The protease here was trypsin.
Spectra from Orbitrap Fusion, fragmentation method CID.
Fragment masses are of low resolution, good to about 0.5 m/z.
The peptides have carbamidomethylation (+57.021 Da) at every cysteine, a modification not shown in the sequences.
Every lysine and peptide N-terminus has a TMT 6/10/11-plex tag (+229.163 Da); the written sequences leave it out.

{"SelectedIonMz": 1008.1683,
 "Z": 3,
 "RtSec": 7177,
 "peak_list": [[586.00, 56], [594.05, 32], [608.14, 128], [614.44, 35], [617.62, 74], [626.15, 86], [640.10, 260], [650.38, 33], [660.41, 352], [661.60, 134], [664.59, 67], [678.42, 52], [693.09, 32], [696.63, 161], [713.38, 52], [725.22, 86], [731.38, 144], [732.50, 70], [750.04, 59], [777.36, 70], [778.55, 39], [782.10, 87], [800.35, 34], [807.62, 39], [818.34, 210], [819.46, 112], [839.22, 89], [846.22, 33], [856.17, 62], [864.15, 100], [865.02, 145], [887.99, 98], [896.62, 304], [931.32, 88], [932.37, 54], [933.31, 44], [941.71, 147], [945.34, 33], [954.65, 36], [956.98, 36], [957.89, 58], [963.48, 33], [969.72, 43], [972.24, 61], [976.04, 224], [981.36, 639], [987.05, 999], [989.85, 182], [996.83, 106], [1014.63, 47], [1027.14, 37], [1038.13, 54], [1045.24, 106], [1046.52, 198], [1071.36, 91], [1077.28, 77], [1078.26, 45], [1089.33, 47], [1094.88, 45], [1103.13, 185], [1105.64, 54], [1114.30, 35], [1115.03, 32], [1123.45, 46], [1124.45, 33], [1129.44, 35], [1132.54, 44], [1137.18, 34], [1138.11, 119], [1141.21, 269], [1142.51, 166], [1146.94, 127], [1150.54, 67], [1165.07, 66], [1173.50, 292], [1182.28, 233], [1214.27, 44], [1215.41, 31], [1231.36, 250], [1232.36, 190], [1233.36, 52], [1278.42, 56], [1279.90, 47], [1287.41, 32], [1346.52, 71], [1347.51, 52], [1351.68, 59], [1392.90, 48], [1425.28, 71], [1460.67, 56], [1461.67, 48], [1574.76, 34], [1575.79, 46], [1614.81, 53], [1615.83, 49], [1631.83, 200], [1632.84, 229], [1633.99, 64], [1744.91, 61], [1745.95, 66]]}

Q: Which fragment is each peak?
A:
* 640.10 = b9++
* 660.41 = y5
* 661.60 = y5 isotope
* 678.42 = b4
* 696.63 = b10++
* 713.38 = y6-H2O
* 725.22 = b11++
* 731.38 = y6
* 732.50 = y6 isotope
* 777.36 = b5
* 778.55 = b5 isotope
* 782.10 = b12++
* 800.35 = y7-H2O
* 818.34 = y7
* 819.46 = y7 isotope
* 839.22 = b13++
* 896.62 = b14++
* 931.32 = y8
* 932.37 = y8 isotope
* 941.71 = y17++
* 1046.52 = b17++
* 1103.13 = b18++
* 1146.94 = b19++
* 1182.28 = b20++
* 1231.36 = y11
* 1232.36 = y11 isotope
* 1460.67 = y13
* 1461.67 = y13 isotope
* 1574.76 = y14
* 1631.83 = y15
* 1632.84 = y15 isotope
* 1744.91 = y16
* 1745.95 = y16 isotope

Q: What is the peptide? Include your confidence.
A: TM(ox)SIVSYNHLGNNDGENLSAPLQFR
Certainty: 99%

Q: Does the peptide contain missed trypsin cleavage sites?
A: Zero.

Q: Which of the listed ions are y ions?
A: y5, y6, y7, y8, y11, y13, y14, y15, y16 and y17.